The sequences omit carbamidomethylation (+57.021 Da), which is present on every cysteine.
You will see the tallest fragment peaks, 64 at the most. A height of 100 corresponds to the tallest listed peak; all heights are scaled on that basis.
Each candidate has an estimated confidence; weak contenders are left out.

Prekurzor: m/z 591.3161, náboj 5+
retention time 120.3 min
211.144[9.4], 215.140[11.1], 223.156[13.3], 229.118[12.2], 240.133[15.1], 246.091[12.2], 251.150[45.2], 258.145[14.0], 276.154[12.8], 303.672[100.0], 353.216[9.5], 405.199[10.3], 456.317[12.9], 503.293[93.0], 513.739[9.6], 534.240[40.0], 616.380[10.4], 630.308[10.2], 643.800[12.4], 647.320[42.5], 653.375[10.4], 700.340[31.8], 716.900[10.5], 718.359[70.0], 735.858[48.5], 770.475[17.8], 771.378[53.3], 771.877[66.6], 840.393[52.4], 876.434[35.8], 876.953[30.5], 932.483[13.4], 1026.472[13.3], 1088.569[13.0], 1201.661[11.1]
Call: HLEFFNTHPYIAAPILGVTLALEEEK
P(correct): 99%
Other possibilities: none found
Calculated monoisotopic mass: 2951.5433 Da
Explained intensity: 62%
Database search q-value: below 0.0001
Neutral mass: 2951.544 Da
Interpreted peaks: {"276.154": "y2 +EK", "405.199": "y3 +E", "534.240": "y4 +E", "647.320": "y5 +L", "718.359": "y6 +A", "932.483": "y8 +TL", "1088.569": "y10 +GV", "1201.661": "y11 +L", "251.150": "b2 +HL", "1026.472": "b8", "513.739": "b8 2+", "643.800": "b10 2+ +PY", "700.340": "b11 2+ +I", "735.858": "b12 2+ +A", "771.378": "b13 2+ +A", "876.434": "b15 2+ +PI", "258.145": "y2-H2O", "223.156": "a2", "211.144": "int PI", "215.140": "int TL", "240.133": "int AAP", "353.216": "int IAAP", "771.877": "b13 2+ 13C"}

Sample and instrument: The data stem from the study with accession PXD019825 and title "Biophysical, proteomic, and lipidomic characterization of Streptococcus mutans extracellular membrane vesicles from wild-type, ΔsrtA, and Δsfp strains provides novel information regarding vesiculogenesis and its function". The origin of the sample is Streptococcus mutans serotype C. Sample details: material: cytoplasmic membrane; medium: Terleckyj defined medium; genotype: wild type. Cleavage enzyme: trypsin. The peptides were measured on Q Exactive HF.